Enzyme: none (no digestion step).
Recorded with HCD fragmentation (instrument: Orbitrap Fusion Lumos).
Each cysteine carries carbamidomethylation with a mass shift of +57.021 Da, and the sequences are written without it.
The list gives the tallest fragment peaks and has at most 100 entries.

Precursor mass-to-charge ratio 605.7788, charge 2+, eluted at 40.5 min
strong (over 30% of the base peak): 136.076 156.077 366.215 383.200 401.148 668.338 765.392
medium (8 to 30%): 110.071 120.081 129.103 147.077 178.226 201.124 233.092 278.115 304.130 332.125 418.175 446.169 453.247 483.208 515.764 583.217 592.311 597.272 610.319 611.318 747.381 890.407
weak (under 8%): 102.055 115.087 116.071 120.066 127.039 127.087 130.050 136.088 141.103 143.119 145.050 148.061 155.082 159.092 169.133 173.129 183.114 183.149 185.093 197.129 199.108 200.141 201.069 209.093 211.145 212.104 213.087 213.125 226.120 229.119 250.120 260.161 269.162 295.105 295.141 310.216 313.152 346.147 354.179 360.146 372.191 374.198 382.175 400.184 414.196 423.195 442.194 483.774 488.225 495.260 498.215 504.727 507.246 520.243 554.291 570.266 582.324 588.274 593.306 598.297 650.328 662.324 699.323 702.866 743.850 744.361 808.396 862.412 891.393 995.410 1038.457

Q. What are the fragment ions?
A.
- y1+, 156.08
- y2+, 269.16
- y3+, 366.22
- y4+, 453.25
- y5+, 554.29
- y6+, 611.32
- y7+, 668.34
- y8+, 765.39
- y8++, 383.20
- b3+, 332.13
- b4+, 446.17
- y6-H2O+, 593.31
- y7-H2O+, 650.33
- y8-H2O+, 747.38
- y8-H2O++, 374.20
- y9-NH3+, 862.41
- b6-NH3+, 583.22
- b11-NH3+, 1038.46
- a3+, 304.13
- a4+, 418.18
- parent-NH3++, 597.27
- PG-CO internal, 127.09
- PG internal, 155.08
- PL-CO internal, 183.15
- SP internal, 185.09
- PL internal, 211.15
- NP internal, 212.10
- YN-CO internal, 250.12
- YN internal, 278.12
- PGGT internal, 313.15
- PGGTS internal, 400.18
- Imm-H, 110.07
- Imm-Y, 136.08

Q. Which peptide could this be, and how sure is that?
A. [Gln->pyro-Glu]-QGYNPGGTSPLH, probability 99%